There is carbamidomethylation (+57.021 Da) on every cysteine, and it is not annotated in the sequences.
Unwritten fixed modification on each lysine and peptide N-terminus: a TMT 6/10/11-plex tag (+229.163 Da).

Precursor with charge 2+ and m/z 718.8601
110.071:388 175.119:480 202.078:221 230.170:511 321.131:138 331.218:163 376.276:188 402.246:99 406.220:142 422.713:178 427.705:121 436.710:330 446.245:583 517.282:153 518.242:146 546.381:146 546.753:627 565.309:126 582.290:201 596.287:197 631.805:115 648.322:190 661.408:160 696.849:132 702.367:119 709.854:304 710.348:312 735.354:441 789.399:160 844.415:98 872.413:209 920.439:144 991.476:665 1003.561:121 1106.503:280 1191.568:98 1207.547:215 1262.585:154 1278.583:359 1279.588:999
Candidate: TDAMSHYGVAR
Confidence: 99%
Mods: only the fixed ones; Theoretical neutral mass: 1435.7081 Da; Precursor error: -1.7 ppm; Explained intensity: 68%; Stretches of unproven order: none
Labelled peaks:
110.071,imm(H)
175.119,y_1
230.170,whole tag
331.218,b_1
402.246,y_4
427.705,b_6-18^2
436.710,b_6^2
446.245,b_2
517.282,b_3
518.242,b_7^2
546.753,b_8^2
565.309,y_5
596.287,b_9^2
631.805,b_10^2
648.322,b_4
702.367,y_6
709.854,parent-18^2
710.348,parent-17^2
735.354,b_5
789.399,y_7
844.415,a_6
872.413,b_6
920.439,y_8
991.476,y_9
1106.503,y_10
1191.568,b_9

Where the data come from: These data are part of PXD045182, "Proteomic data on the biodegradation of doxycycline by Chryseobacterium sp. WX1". Material from Chryseobacterium sp. P567 was analysed. Sample conditions: strain: WX1; material: cells; time: 24 h; medium: doxycycline degradation medium. The protease used was trypsin. Spectra from Orbitrap Exploris 480, fragmentation method HCD.